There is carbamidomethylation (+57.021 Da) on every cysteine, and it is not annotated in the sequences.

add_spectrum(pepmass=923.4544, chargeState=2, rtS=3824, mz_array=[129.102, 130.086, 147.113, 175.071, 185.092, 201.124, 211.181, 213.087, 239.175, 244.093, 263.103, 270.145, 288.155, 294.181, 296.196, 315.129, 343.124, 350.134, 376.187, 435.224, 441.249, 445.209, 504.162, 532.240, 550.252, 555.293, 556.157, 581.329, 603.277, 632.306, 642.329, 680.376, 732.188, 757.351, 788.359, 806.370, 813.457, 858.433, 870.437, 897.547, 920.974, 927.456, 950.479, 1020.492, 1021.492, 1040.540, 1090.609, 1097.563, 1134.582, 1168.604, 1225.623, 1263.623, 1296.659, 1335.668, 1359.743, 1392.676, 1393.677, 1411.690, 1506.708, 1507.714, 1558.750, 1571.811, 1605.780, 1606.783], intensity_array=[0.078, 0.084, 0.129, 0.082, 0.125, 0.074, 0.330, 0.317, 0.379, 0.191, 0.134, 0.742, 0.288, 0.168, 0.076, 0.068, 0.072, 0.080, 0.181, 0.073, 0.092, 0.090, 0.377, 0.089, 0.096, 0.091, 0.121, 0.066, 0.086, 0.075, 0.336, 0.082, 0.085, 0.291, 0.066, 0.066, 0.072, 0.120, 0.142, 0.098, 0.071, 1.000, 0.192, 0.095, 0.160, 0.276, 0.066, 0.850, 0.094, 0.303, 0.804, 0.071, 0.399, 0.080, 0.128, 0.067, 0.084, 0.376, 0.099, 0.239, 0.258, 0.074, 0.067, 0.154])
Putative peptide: SSIFDAGAGIGLN[+0.9840]SNFFK (confident)
Calculated mass: 1844.8945 Da
Share of listed intensity explained: 65%
Bond coverage: 16 of 17
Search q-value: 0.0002
Taxon: Synechocystis sp.
Precursor neutral mass: 1844.894 Da
Residues whose order the peaks leave open: none
Peaks accounted for:
- y1-H2O, 129.10
- y1-NH3, 130.09
- y1, 147.11
- b2, 175.07
- SI internal, 201.12
- DAG internal, 244.09
- FD internal, 263.10
- b3-H2O, 270.15
- b3, 288.16
- y2, 294.18
- DAGA internal, 315.13
- IFD internal, 376.19
- b4, 435.22
- y3, 441.25
- b5-H2O, 532.24
- b5, 550.25
- y4, 555.29
- b6-H2O, 603.28
- y5, 642.33
- y6, 757.35
- b9-H2O, 788.36
- b9, 806.37
- y7, 870.44
- y8, 927.46
- y9, 1040.54
- y10, 1097.56
- y11, 1168.60
- y12, 1225.62
- y13, 1296.66
- y14-H2O, 1393.68
- y14, 1411.69
- y15, 1558.75

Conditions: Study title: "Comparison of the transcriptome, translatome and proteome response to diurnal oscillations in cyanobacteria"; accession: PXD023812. Sample from Synechocystis sp. PCC 6803 substr. GT-I. Peptides were generated by digestion with trypsin. Note that the data were acquired on Q Exactive HF with HCD fragmentation.